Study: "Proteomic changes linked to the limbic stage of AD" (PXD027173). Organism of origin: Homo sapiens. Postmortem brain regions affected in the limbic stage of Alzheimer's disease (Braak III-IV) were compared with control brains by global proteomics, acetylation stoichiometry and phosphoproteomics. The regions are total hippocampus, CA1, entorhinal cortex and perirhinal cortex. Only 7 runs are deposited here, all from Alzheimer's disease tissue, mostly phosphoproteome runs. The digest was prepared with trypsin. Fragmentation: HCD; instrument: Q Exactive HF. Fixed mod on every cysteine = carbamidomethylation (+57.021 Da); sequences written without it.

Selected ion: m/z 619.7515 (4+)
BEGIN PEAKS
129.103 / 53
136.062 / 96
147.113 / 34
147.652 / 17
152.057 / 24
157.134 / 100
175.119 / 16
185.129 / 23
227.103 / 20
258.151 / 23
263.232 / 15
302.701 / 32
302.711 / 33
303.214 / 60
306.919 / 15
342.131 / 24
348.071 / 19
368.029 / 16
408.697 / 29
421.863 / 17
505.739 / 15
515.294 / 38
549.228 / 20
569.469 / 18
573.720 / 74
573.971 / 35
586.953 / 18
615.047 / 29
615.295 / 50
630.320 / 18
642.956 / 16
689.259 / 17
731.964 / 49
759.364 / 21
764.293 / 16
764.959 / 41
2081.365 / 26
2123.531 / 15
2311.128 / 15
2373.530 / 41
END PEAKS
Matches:
#1 AIPEDAVHEDS(+79.97)GDEDGEDPDKR (prob. 0.90)
Modified residues: phosphorylation on S11 | Precursor error: +2.3 ppm | Share of listed intensity explained: 40% | Protein match: Histone deacetylase 2 (HDAC2, Q92769) | Species: Homo sapiens | Observed mass: 2474.977 Da | Specificity: one end was not made by the enzyme | Residues whose order the peaks leave open: A1-I2, P3-E4, D5-D15, P19-D20
Fragment matches: 157.134 a2, 175.119 y1, 185.129 b2, 258.151 y4(2+), 303.214 y2, 342.131 int(PED), 408.697 y7(2+), 515.294 y4, 573.720 y20(4+), 573.971 y20(4+)+i, 630.320 y5, 689.259 y18(3+), 759.364 y6, 764.293 b14-H2O(2+)